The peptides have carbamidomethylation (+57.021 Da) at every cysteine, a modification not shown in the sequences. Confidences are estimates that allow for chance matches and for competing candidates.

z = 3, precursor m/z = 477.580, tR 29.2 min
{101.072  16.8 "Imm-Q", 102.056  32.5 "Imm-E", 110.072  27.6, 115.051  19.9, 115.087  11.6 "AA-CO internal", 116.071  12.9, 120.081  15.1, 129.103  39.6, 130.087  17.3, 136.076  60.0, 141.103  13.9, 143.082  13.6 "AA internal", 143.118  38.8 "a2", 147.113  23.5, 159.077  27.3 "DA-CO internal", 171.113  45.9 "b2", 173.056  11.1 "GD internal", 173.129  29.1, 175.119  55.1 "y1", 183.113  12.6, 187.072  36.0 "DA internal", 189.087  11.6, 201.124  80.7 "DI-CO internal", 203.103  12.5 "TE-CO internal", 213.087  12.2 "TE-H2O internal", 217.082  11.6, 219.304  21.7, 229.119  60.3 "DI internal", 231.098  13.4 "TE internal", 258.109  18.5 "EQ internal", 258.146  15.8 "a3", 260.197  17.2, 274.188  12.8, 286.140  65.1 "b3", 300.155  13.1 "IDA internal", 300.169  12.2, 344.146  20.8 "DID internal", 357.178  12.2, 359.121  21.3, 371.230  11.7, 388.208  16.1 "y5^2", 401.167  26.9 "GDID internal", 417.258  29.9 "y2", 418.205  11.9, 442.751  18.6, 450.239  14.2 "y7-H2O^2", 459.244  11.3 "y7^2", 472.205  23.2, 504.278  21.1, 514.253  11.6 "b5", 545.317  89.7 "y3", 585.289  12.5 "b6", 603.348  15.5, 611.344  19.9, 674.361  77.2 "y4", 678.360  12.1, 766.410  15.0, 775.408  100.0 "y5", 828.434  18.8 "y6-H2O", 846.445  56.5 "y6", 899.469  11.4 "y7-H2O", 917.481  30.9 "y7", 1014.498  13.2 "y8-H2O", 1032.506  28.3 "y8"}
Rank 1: LGDIDAATEQK[GG]R (99%)
Modifications: a diglycine remnant of ubiquitin on K11
Formula: C58H99N19O23
Explained intensity: 68%
Backbone bonds with an ion: 10 of 11
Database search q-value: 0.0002
Species: Homo sapiens
Neutral mass: 1429.718 Da
Residues whose order the peaks leave open: L1-G2

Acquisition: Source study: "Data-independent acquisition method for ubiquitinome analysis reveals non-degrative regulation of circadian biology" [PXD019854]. Sample origin: Homo sapiens. The peptides result from digestion with trypsin. The mass spectrometer used was Q Exactive, with HCD as the fragmentation method.